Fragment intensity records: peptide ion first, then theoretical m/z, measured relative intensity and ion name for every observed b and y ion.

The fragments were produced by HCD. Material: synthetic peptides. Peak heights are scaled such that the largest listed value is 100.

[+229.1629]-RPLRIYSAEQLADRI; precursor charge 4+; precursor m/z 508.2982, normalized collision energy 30
- 132.1019|5 <y1>
- 193.6393|5 <b1²⁺>
- 288.2030|21 <y2>
- 289.2026|2 <b5³⁺>
- 294.1792|5 <y5²⁺>
- 372.5677|5 <b7³⁺>
- 386.2713|2 <b1>
- 396.2468|7 <b8³⁺>
- 403.2299|19 <y3>
- 439.2610|64 <b9³⁺>
- 474.2671|100 <y4>
- 481.9472|71 <b10³⁺>
- 519.6418|10 <b11³⁺>
- 558.3480|10 <b7²⁺>
- 581.6632|7 <b13³⁺>
- 587.3511|45 <y5>
- 593.8665|12 <b8²⁺>
- 658.3878|74 <b9²⁺>
- 715.4097|14 <y6>
- 722.4171|52 <b10²⁺>
- 778.9592|5 <b11²⁺>
- 844.4523|2 <y7>

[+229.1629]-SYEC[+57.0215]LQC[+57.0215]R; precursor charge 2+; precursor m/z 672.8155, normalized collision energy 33
- 175.1190|100 <y1>
- 317.2022|64 <b1>
- 335.1496|24 <y2>
- 463.2082|16 <y3>
- 480.2656|31 <b2>
- 576.2922|15 <y4>
- 609.3082|86 <b3>
- 736.3229|64 <y5>
- 769.3388|86 <b4>
- 865.3655|23 <y6>
- 882.4229|58 <b5>
- 1010.4814|63 <b6>
- 1028.4288|37 <y7>
- 1170.5121|23 <b7>

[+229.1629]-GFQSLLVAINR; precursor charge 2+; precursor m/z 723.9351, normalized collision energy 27
- 175.1190|100 <y1>
- 287.1917|33 <b1>
- 289.1619|23 <y2>
- 402.2459|16 <y3>
- 434.2601|44 <b2>
- 473.2831|42 <y4>
- 562.3187|35 <b3>
- 572.3515|25 <y5>
- 649.3507|22 <b4>
- 685.4355|30 <y6>
- 762.4348|37 <b5>
- 798.5196|15 <y7>
- 875.5188|39 <b6>
- 885.5516|22 <y8>
- 974.5872|46 <b7>
- 1013.6102|18 <y9>
- 1158.7084|13 <b9>
- 1160.6786|10 <y10>
- 1272.7513|16 <b10>

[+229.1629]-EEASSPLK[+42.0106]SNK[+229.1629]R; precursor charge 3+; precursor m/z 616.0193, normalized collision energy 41
- 175.1190|100 <y1>
- 266.6920|9 <y2²⁺>
- 323.7135|6 <y3²⁺>
- 359.2128|59 <b1>
- 367.2296|13 <y4²⁺>
- 452.2823|14 <y5²⁺>
- 488.2554|60 <b2>
- 508.8243|4 <y6²⁺>
- 532.3768|6 <y2>
- 557.3507|45 <y7²⁺>
- 559.2925|37 <b3>
- 600.8668|20 <y8²⁺>
- 644.3828|18 <y9²⁺>
- 646.3245|50 <b4>
- 646.4198|6 <y3>
- 679.9013|33 <y10²⁺>
- 733.3566|86 <b5>
- 744.4226|35 <y11²⁺>
- 830.4093|8 <b6>
- 903.5573|18 <y5>
- 943.4934|25 <b7>
- 1016.6414|7 <y6>
- 1113.6942|25 <y7>
- 1200.7262|15 <y8>
- 1287.7582|13 <y9>